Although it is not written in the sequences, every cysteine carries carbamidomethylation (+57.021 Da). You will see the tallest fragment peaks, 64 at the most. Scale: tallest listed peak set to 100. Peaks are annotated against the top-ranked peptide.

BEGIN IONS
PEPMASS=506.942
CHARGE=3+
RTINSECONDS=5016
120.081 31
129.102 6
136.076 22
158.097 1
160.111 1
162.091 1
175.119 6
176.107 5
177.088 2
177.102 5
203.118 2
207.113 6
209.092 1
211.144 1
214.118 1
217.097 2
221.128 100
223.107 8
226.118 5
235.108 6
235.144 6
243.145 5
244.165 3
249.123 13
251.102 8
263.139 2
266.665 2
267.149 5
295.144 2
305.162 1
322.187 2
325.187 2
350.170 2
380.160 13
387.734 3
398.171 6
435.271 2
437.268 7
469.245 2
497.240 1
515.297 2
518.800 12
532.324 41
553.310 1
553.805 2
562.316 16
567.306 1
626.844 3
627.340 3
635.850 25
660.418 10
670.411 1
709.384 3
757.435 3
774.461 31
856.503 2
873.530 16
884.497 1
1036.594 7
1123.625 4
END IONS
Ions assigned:
* 175.119 = y1 +R
* 322.187 = y2 +F
* 435.271 = y3 +I
* 532.324 = y4 +P
* 266.665 = y4^2+
* 660.418 = y5 +K
* 774.461 = y6 +N
* 387.734 = y6^2+
* 873.530 = y7 +V
* 437.268 = y7^2+
* 1036.594 = y8 +Y
* 518.800 = y8^2+
* 1123.625 = y9 +S
* 562.316 = y9^2+
* 635.850 = y10^2+ +F
* 709.384 = y11^2+ +F
* 249.123 = b2 +TF
* 305.162 = y2-NH3
* 515.297 = y4-NH3
* 757.435 = y6-NH3
* 856.503 = y7-NH3
* 553.310 = y9-H2O^2+
* 553.805 = y9-NH3^2+
* 626.844 = y10-H2O^2+
* 627.340 = y10-NH3^2+
* 221.128 = a2
* 207.113 = internal FS-CO
* 211.144 = internal PI
* 214.118 = internal VN
* 217.097 = internal FS-H2O
* 223.107 = internal SY-CO
* 235.108 = internal FS
* 235.144 = internal YV-CO
* 243.145 = internal NK
* 251.102 = internal SY
* 263.139 = internal YV
* 267.149 = internal FF-CO
* 295.144 = internal FF
* 350.170 = internal SYV
* 380.160 = internal FSY-H2O
* 398.171 = internal FSY
* 497.240 = internal FSYV
* 120.081 = Imm-F
* 136.076 = Imm-Y
Interpretation: TFFSYVNKPIFR, probability 99%
Mods: none
Formula: C75H107N17O17
Theoretical neutral mass: 1517.8031 Da
Intensity explained: 92%
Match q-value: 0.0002
Organism: Phaffia rhodozyma
Order taken from the database: none

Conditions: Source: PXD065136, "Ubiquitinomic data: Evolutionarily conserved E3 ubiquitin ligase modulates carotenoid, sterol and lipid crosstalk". The sample comes from Phaffia rhodozyma. The sample was digested using trypsin. Acquired on Q Exactive HF-X with HCD.